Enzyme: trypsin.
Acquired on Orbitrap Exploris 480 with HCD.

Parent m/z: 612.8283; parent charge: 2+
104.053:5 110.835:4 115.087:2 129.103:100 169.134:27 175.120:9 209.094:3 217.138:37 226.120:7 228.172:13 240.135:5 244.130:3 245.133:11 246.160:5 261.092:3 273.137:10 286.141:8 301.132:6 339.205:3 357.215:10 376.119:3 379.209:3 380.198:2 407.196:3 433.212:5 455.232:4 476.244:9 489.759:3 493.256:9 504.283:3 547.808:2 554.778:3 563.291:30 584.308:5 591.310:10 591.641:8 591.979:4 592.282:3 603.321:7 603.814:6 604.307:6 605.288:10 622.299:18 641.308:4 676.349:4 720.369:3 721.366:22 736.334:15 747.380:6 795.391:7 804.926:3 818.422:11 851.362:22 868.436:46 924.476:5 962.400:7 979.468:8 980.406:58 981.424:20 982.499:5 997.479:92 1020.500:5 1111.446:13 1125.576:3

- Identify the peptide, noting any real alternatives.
  VKEFVENGFR
Assignment confidence: secure

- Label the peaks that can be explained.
  175.120 y1, 228.172 b2, 339.205 b3-18, 357.215 b3, 379.209 y3, 493.256 y4, 504.283 b4, 554.778 y9-17^2, 563.291 y9^2, 603.814 precursor-18^2, 604.307 precursor-17^2, 622.299 y5, 721.366 y6, 868.436 y7, 979.468 y8-18, 997.479 y8, 1125.576 y9
Probably co-isolated: LMEDMETEAR [z=2] - 245.133 b2, 246.160 y2, 605.288 y5, 736.334 y6, 851.362 y7, 980.406 y8, 1111.446 y9